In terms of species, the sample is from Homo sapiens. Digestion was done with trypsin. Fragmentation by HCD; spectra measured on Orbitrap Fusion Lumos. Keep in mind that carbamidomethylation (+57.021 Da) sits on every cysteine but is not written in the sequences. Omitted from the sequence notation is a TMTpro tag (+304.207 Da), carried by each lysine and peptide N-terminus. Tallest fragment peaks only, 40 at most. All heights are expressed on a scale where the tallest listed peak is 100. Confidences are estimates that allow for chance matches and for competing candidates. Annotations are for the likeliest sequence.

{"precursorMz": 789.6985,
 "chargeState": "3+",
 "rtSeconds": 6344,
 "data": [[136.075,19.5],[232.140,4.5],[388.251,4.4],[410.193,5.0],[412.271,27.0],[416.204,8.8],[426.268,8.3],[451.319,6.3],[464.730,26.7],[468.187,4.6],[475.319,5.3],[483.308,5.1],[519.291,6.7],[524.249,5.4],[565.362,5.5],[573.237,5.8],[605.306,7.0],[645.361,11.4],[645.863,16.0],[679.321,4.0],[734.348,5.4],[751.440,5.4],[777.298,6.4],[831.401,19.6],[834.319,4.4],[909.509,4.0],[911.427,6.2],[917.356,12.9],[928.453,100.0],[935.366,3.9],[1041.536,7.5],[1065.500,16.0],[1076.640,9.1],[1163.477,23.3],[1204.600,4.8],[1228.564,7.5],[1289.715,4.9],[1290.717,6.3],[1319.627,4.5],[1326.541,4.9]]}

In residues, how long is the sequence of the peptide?
17 amino acid residues.

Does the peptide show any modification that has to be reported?
Yes. To be listed: phosphorylation on T1.

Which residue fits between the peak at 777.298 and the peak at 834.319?
The match is glycine (G): gap 57.021, residue mass 57.021.

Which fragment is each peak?
m/z 232.140: y2
m/z 605.306: y5
m/z 734.348: y6
m/z 831.401: y7
m/z 416.204: y7^2+
m/z 928.453: y8
m/z 464.730: y8^2+
m/z 1041.536: y9
m/z 1204.600: y10
m/z 1319.627: y11
m/z 777.298: b3
m/z 834.319: b4
m/z 935.366: b5
m/z 1163.477: b7
m/z 1326.541: b8
m/z 911.427: y8-17
m/z 519.291: b2-98
m/z 679.321: b3-98
m/z 917.356: b5-18
m/z 1065.500: b7-98
m/z 1228.564: b8-98
m/z 136.075: Imm-Y

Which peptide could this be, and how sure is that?
T[+79.9663]MCGTLDYLPPEMIEGR
Match confidence: 99%
Alternatives: none close

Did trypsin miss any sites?
Zero.

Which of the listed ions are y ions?
y2, y5, y6, y7, y8, y9, y10 and y11.